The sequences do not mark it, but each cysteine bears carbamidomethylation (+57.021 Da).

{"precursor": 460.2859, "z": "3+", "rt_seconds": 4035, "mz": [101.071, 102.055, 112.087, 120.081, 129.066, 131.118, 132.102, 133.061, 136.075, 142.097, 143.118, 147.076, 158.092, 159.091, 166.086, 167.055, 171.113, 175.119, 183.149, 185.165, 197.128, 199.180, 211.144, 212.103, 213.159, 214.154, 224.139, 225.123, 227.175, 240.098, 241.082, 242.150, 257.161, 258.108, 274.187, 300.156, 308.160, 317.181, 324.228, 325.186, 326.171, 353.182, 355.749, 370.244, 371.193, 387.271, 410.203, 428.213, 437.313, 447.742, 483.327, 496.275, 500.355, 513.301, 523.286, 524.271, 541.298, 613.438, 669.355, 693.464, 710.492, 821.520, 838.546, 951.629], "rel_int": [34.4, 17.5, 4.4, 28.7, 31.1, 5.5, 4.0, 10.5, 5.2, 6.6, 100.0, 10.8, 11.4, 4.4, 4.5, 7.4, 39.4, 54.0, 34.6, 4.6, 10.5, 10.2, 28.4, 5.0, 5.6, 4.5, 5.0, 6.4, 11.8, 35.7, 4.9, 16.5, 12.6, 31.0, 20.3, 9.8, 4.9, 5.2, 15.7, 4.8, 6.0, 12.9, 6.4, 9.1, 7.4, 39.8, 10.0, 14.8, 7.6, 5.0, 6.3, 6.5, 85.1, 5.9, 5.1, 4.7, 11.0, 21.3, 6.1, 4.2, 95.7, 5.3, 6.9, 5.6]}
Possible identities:
  GLEQLQPLLLVR 0.99
Theoretical neutral mass: 1377.8344 Da | Intensity explained: 83% | Bond coverage: 10 of 11
Labelled peaks: 143.118 a2, 710.492 y6, 500.355 y4, 175.119 y1, 387.271 y3, 171.113 b2, 240.098 internal-EQ-H2O, 183.149 internal-PL-CO, 101.071 Imm-Q, 258.108 internal-EQ, 211.144 internal-PL, 613.438 y5, 274.187 y2, 102.055 Imm-E, 242.150 internal-QL, 324.228 internal-PLL, 428.213 b4, 353.182 internal-LEQ-H2O, 257.161 y2-NH3, 227.175 internal-LL, 158.092 y1-NH3, 541.298 b5, 199.180 internal-LL-CO, 410.203 b4-H2O, 300.156 b3, 370.244 y3-NH3, 437.313 internal-PLLL, 371.193 internal-LEQ, 838.546 y7, 355.749 y6^2, 483.327 y4-NH3, 669.355 b6, 513.301 a5, 213.159 internal-LV, 951.629 y8, 821.520 y7-NH3, 523.286 b5-H2O, 524.271 b5-NH3, 185.165 internal-LV-CO, 214.154 internal-QL-CO, 112.087 Imm-R-NH3, 693.464 y6-NH3

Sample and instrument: The origin of the sample is Synechococcus elongatus PCC 7942 = FACHB-805. Experimental condition: strain: PCC 7942; material: isolated thylakoid membranes; genotype: wild type; medium: BG11; treatment: growth light (40 µmol photons m-2 s-1); time: 14 days. Proteins were proteolysed with trypsin. The instrument used was Q Exactive.